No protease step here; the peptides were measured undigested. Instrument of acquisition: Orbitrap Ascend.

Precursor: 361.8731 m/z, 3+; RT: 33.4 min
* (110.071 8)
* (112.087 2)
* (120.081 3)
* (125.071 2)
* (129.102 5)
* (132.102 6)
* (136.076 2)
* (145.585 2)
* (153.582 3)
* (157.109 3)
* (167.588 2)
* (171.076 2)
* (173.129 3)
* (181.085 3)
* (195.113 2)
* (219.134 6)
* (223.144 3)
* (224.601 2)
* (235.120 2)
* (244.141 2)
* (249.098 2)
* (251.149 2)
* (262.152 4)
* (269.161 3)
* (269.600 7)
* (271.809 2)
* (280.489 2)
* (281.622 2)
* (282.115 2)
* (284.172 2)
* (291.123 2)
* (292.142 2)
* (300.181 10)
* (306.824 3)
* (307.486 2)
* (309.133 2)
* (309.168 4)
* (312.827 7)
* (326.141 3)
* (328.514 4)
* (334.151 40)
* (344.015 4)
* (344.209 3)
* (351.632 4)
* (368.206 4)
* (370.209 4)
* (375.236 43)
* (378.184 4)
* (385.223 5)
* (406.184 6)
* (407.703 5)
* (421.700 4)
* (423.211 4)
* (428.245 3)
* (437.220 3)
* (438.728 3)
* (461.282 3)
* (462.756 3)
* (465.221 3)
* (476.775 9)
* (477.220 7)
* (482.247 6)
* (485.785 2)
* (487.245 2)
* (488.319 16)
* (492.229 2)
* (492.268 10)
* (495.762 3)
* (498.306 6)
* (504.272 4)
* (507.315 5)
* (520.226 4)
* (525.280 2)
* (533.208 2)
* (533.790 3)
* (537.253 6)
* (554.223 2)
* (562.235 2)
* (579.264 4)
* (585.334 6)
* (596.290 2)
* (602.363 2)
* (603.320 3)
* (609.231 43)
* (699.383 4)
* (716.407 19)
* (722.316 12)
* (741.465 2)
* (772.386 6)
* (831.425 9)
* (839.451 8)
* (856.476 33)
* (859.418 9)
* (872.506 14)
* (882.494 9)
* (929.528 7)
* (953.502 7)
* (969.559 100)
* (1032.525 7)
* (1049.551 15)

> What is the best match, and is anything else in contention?
NPRNNLRSL 0.99

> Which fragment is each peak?
ion	m/z
imm. R-NH3	112.087
y1	132.102
y2	219.134
b3	368.206
y3	375.236
y7-NH3²⁺	428.245
b4-NH3	465.221
y8-NH3²⁺	476.775
b4	482.247
y4	488.319
b5-NH3	579.264
y5-NH3	585.334
b5	596.290
y5	602.363
y6-NH3	699.383
y6	716.407
y7	872.506
y8	969.559

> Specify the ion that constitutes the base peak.
Ion y8 is the peak at m/z 969.559: the last 8 residues (PRNNLRSL), charge 1+.

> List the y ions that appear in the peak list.
y1, y2, y3, y4, y5, y6, y7 and y8.

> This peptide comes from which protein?
Zinc finger protein 844 (ZNF844, Q08AG5), residues 58 to 66.